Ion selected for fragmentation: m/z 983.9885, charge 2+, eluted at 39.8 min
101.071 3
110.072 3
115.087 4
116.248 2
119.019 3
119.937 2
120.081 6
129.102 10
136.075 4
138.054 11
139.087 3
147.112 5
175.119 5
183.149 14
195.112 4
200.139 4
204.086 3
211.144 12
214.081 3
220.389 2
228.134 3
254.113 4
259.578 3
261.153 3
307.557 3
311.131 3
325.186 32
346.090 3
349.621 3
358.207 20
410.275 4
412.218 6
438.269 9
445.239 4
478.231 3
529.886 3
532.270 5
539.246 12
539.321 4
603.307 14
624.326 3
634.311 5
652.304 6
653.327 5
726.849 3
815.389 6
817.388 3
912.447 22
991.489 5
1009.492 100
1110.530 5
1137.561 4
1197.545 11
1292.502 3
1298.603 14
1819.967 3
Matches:
  GSSPLNITSTPPPDASSPGGK (prob. 0.99)
Mods: none
Calculated monoisotopic mass: 1965.9643 Da
Share of listed intensity explained: 69%
Bond coverage: 10 of 20
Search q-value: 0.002
Source protein: Basic helix-loop-helix ARNT-like protein 1 (BMAL1, O00327)
Species: Homo sapiens
Observed mass: 1965.962 Da
Specificity: one end was not made by the enzyme
Fragment annotation:
mz,ion
129.102,y1-H2O
147.112,y1
183.149,int(PL-CO)
195.112,int(PP)
200.139,int(LN-CO)
211.144,int(PL)
214.081,b3-H2O
228.134,int(LN)
261.153,y3
311.131,b4-H2O
325.186,int(PLN)
358.207,y4
412.218,int(SPLN)
438.269,int(PLNI)
445.239,y5
478.231,int(PPPDA)
532.270,y6
539.246,b6-NH3
603.307,y7
815.389,y9
912.447,y10
991.489,y11-H2O
1009.492,y11
1110.530,y12

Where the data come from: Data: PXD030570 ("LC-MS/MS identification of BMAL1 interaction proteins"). The sample analysed here came from Homo sapiens. Protease used: trypsin. Acquisition details: instrument Q Exactive, fragmentation HCD.